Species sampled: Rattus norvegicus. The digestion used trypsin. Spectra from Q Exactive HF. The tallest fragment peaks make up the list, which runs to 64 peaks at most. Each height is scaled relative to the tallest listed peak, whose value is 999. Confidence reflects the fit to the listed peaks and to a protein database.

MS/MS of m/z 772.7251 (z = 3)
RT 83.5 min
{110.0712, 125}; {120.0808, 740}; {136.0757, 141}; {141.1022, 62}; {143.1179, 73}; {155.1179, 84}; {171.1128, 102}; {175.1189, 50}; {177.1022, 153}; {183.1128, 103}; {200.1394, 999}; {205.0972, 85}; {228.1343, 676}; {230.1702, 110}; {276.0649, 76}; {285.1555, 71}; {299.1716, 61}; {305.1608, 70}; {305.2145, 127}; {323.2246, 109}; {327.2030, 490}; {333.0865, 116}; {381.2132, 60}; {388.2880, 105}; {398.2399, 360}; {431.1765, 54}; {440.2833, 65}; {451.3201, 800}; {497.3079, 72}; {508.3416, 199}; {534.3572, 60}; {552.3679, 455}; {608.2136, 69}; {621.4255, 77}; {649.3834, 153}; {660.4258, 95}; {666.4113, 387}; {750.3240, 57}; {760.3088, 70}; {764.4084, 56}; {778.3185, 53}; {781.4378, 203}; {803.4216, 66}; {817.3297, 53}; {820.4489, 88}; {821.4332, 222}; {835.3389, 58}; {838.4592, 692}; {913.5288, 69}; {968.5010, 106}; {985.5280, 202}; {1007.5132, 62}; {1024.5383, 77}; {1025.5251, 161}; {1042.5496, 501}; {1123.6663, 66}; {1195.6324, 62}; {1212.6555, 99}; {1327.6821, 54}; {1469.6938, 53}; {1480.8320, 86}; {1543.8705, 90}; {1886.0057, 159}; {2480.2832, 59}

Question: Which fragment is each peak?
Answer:
m/z 120.08: immonium F
m/z 143.12: int. VA-CO
m/z 171.11: int. VA
m/z 177.10: int. GF-CO
m/z 200.14: a2
m/z 205.10: int. GF
m/z 228.13: b2
m/z 276.06: int. C[Carbamidomethyl]D
m/z 285.16: int. VGAG
m/z 299.17: int. AVGA
m/z 305.21: cleaved tag
m/z 327.20: b3
m/z 333.09: int. C[Carbamidomethyl]DG
m/z 381.21: b4-NH3
m/z 398.24: b4
m/z 451.32: y1
m/z 497.31: b5
m/z 534.36: y2-H2O
m/z 552.37: y2
m/z 649.38: y3-NH3
m/z 666.41: y3
m/z 764.41: y4-NH3
m/z 781.44: y4
m/z 820.45: y5-H2O
m/z 821.43: y5-NH3
m/z 838.46: y5
m/z 968.50: y6-NH3
m/z 985.53: y6
m/z 1024.54: y7-H2O
m/z 1025.53: y7-NH3
m/z 1042.55: y7
m/z 1195.63: y9-NH3
m/z 1212.66: y9
m/z 1327.68: y10
m/z 1469.69: y11-H2O

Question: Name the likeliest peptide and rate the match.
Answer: NIVAVGAGFC[Carbamidomethyl]DGLGFGDNTK[TMTpro]
How sure: very high